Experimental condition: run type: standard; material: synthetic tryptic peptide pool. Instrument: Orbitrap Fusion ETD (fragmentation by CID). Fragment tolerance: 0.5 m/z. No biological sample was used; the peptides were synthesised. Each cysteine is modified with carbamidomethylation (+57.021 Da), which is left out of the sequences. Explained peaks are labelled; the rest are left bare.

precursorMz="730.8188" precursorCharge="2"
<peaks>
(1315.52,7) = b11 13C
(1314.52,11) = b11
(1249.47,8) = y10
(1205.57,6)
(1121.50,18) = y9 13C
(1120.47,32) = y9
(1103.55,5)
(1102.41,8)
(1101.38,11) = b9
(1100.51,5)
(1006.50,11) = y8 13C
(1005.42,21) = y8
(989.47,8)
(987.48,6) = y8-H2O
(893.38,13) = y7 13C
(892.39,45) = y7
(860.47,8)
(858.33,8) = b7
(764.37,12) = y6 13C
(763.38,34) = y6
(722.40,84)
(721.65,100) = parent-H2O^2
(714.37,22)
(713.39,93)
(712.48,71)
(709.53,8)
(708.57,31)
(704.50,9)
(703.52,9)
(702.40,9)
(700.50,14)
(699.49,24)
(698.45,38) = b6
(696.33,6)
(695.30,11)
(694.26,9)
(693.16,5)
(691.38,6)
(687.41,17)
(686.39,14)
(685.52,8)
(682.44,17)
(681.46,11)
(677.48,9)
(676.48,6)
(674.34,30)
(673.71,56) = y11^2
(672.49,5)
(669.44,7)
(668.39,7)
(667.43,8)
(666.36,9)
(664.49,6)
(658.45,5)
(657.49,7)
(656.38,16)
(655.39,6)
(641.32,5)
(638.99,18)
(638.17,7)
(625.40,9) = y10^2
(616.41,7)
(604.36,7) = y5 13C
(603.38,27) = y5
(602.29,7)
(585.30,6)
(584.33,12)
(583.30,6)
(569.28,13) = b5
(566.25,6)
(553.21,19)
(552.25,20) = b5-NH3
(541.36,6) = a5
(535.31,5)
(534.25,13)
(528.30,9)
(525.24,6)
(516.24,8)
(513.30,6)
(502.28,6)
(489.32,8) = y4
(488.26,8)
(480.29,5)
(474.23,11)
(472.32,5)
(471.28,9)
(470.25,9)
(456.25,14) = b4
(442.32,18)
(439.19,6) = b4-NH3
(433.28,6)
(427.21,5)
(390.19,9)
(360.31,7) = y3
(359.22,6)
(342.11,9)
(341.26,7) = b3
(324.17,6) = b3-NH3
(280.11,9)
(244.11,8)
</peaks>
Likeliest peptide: NPEDLECNENVK (99%)
Modified residues: only the fixed ones; Chemical formula: C58H93N17O25S; Calculated monoisotopic mass: 1459.6249 Da; Error: -1.3 ppm; Matched intensity: 38%; Backbone bonds with an ion: 10 of 11; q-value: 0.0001; Measured neutral mass: 1459.623 Da; Order not shown by the fragments: N10-V11